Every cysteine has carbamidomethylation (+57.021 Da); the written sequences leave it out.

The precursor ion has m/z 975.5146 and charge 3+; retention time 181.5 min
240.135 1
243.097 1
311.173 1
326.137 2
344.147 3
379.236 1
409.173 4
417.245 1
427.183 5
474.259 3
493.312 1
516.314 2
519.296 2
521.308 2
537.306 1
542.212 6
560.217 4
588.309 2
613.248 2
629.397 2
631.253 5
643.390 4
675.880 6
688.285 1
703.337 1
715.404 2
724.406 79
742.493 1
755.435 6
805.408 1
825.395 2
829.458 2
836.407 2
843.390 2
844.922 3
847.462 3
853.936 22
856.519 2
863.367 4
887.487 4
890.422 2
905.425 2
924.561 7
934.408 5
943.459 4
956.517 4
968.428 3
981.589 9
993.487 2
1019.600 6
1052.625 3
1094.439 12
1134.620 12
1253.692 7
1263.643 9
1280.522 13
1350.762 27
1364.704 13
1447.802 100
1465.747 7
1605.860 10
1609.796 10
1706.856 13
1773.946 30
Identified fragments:
ion	m/z
y6	643.390
y9	924.561
y10	981.589
y11	1052.625
y14	1253.692
y15	1350.762
y15(2+)	675.880
y16	1447.802
y16(2+)	724.406
y18	1605.860
y20	1773.946
y20(2+)	887.487
b2	243.097
b3	344.147
b5	560.217
b6	631.253
y16-H2O(2+)	715.404
b3-H2O	326.137
b4-H2O	427.183
b5-H2O	542.212
b6-H2O	613.248
internal-APA	240.135
internal-APAA	311.173
internal-APLP	379.236
internal-PAAAPL	521.308
internal-PLPASA	537.306
Interpretation: [+42.0106]-AETTDAPAAAPLPASAPPGGSAGPAIALGNIR (90%)
Modified residues: acetylation on the N-terminus | Calculated mass: 2923.5039 Da | Share of listed intensity explained: 64% | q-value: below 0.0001 | From protein: FACT complex subunit SSRP1 (TGRH88_069250, A0A7J6K3P0) | Observed mass: 2923.522 Da | Order taken from the database: A1-E2, T4-D5, P7-L12, P13-A14, S15-A16, G19-S21, P24-I26, A27-R32

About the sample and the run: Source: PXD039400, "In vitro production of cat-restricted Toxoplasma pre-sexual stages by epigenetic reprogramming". The study covers Homo sapiens and Toxoplasma gondii RH. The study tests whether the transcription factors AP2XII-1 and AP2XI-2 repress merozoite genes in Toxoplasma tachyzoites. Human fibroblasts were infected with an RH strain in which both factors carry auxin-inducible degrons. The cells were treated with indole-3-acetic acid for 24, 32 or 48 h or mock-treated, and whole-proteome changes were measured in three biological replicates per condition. Recorded for this sample: strain: RH AP2XII-1 mAID / AP2XI-2 mAID; material: infected human foreskin fibroblast cells; genotype: AP2XII-1 and AP2XI-2 conditional double knockdown (auxin-inducible degron); treatment: indole-3-acetic acid (AP2 depletion); time: 48 h; medium: DMEM with 10% fetal bovine serum. Digestion: trypsin. Source instrument: Q Exactive HF.